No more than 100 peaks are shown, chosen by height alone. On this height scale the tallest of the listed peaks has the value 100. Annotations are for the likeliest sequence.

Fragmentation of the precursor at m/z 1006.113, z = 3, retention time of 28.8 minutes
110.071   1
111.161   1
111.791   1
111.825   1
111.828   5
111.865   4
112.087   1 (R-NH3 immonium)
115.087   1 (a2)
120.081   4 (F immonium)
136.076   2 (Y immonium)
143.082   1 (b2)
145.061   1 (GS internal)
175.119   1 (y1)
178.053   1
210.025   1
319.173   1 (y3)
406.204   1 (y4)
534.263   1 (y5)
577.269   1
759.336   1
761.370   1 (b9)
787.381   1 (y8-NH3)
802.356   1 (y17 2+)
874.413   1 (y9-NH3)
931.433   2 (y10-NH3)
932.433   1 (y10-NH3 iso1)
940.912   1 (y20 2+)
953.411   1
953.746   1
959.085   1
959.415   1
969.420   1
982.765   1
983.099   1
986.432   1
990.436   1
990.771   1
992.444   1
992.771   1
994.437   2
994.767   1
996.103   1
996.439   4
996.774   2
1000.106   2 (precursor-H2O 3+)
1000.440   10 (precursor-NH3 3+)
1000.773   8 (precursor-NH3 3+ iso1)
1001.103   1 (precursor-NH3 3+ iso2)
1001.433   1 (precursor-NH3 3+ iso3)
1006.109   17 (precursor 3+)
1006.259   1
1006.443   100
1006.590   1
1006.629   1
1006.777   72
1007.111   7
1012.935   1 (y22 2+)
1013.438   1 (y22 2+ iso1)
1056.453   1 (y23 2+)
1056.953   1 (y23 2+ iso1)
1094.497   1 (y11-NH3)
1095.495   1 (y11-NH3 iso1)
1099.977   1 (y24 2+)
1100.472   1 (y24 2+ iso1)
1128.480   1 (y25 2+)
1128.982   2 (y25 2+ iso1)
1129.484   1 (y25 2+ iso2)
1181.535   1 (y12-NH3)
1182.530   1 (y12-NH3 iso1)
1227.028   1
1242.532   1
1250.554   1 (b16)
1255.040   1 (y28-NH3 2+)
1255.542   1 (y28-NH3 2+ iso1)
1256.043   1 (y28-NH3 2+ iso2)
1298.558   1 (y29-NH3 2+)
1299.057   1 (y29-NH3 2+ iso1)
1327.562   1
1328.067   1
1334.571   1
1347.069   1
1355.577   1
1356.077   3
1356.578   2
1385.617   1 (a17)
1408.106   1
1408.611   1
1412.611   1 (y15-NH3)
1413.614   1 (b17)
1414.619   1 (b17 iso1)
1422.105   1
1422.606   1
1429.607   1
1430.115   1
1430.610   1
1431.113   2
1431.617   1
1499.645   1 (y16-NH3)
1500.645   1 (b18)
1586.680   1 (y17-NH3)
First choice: AAFGGSGGRGSSSGGGYSSGSSSYGSGGRQSGSR
How sure: near certain
Other candidates: nothing close
PTMs: none | Elemental formula: C118H182N44O50 | Calculated mass: 3015.3051 Da | Cleavages seen: 13 of 33 | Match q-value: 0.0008 | Protein match: Keratin, type II cytoskeletal 2 epidermal (KRT2, P35908) | Residues whose order the peaks leave open: F3-R9, S13-G14, S19-R29, G32-S33

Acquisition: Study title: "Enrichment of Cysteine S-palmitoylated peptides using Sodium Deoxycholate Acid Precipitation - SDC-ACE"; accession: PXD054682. The study's record names Acyrthosiphon pisum and Mus musculus. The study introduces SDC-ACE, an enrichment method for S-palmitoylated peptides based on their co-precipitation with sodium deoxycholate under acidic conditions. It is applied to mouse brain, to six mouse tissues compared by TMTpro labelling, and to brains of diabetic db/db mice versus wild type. Carbonate membrane enrichment, NEM blocking of free cysteines, Lys-C/trypsin digestion, TMTpro labelling, SDC acid precipitation, DTT de-palmitoylation and iodoacetamide alkylation, high-pH RP fractionation into 20 fractions; nanoLC C18, Orbitrap Exploris 480, HCD. Experimental condition: material: tissue membrane protein fraction (pooled TMT mix of six tissues); tmt channels: kidney, heart, brain, liver, brown adipose tissue, white adipose tissue (2 replicates each), tissue mixture; extract: SDC-ACE enriched de-palmitoylated peptides; method: TMTpro labelling, high pH RP fractionation, Orbitrap Exploris 480, HCD; fraction: high pH fraction 03. The peptides come from proteins digested with trypsin. Dissociation method: HCD.